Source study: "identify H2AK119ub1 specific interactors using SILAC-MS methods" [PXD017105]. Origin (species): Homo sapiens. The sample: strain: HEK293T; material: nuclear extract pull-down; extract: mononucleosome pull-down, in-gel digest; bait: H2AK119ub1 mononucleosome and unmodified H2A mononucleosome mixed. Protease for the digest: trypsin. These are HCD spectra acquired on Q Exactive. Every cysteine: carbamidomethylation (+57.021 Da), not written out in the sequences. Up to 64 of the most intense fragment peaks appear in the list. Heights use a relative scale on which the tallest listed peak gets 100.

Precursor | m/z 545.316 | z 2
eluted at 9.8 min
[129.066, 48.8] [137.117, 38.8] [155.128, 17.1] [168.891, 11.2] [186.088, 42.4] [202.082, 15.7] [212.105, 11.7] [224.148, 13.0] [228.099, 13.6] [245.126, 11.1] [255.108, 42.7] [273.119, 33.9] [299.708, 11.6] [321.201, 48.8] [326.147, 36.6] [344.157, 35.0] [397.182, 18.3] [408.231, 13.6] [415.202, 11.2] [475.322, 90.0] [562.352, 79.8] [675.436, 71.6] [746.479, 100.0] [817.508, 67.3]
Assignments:
  746.479 y7
  475.322 y4
  562.352 y5
  675.436 y6
  817.508 y8
  129.066 b2
  321.201 int(PSK(+8.01))
  255.108 b4-H2O
  186.088 b3
  137.117 y1-H2O
  326.147 b5-H2O
  344.157 b5
  273.119 b4
  397.182 b6-H2O
  155.128 y1
  202.082 int(GGS)
  408.231 int(SPSK(+8.01))
  224.148 int(SK(+8.01))
  245.126 a4
Candidates:
#1 AGGSAALSPSK(+8.01)K(+8.01)	99%
Modified residues: a heavy SILAC label on K11 and a heavy SILAC label on K12 | Bonds covered: 8 of 11 | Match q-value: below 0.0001 | Organism: Homo sapiens | Residues whose order the peaks leave open: A1-G2, P9-K11